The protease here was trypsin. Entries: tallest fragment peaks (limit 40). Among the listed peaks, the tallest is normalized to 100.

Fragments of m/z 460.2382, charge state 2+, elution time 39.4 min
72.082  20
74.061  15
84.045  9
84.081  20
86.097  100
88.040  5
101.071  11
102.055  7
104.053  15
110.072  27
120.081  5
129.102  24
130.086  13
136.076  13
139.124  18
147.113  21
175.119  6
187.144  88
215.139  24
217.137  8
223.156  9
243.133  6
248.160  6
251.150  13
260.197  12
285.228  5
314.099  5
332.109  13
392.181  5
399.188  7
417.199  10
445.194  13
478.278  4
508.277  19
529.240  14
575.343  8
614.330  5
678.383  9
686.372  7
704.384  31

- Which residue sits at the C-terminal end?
  Lysine, i.e. K.

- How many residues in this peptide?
  7 residues.

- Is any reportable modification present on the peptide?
  Negative.

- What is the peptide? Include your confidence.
  1. HLYDIMK [good]

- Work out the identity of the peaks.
  84.08,K-NH3 immonium
86.10,L/I immonium
88.04,D immonium
104.05,M immonium
110.07,H immonium
129.10,y1-H2O
130.09,y1-NH3
136.08,Y immonium
147.11,y1
223.16,a2
251.15,b2
392.18,LYD internal
529.24,b4

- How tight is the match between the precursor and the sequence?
  The theoretical value, m/z 460.2389, yields a relative error of -1.6 ppm.

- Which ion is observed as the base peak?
  The signal at m/z 86.097 corresponds to L/I immonium, namely the immonium ion of leucine or isoleucine.

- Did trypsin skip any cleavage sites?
  Zero missed sites.